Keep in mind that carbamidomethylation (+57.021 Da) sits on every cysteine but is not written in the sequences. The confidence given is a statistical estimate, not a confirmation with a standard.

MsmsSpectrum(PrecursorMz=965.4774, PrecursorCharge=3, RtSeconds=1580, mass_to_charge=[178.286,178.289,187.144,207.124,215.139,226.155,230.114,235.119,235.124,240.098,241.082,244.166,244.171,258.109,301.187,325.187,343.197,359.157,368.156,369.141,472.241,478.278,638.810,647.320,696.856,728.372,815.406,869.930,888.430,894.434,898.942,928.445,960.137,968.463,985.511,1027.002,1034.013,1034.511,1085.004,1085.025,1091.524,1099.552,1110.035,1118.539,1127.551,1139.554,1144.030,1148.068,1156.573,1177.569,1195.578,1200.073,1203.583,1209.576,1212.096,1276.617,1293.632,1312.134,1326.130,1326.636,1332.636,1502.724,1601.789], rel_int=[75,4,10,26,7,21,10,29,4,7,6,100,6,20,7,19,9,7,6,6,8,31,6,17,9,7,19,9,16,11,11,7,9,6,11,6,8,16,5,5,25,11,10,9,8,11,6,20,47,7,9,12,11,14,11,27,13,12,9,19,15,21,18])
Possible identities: {"LTQEQLDNFRQEVHGNGLSSYPHPK": 0.99}
Modifications: none; Elemental formula: C126H192N38O41; Precursor error: -0.1 ppm; Matched intensity: 72%; Bond coverage: 16 of 24; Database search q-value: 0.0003; Neutral mass: 2893.410 Da
Fragment assignments:
- 244.166: y2
- 1156.573: y11
- 478.278: y4
- 235.119: int. PH
- 1276.617: y22^2+
- 207.124: int. PH-CO
- 1091.524: y19^2+
- 226.155: y2-H2O
- 1502.724: b12
- 258.109: int. QE
- 1148.068: y20^2+
- 815.406: y7
- 1326.636: b23^2+ isotope
- 325.187: b3-H2O
- 1601.789: b13
- 647.320: y12^2+
- 1034.511: y18^2+ isotope
- 1293.632: y12
- 1200.073: b21-H2O^2+
- 1099.552: y10
- 1203.583: y21-NH3^2+
- 985.511: y9
- 1212.096: y21^2+
- 1139.554: y11-NH3
- 230.114: int. TQ
- 187.144: a2
- 1326.130: b23^2+
- 869.930: b14^2+
- 343.197: b3
- 1118.539: b20-H2O^2+
- 696.856: y13^2+
- 472.241: b4
- 1127.551: b20^2+
- 1034.013: y18^2+
- 728.372: y6
- 240.098: int. QE-H2O
- 215.139: b2
- 359.157: int. TQE
- 638.810: y12-NH3^2+

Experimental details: Origin (species): Escherichia coli. Recorded for this sample: run type: fraction series; strain: K12; material: affinity pull-down eluate from cell lysate; genotype: SPA-tagged nusG; treatment: anti-FLAG pull-down, bait NusG; extract: sulfo-SDA crosslinked tryptic peptides, peptide size exclusion fraction; fraction: SEC fraction 07. The digesting enzyme was trypsin. Mass spectrometer: Orbitrap Fusion Lumos.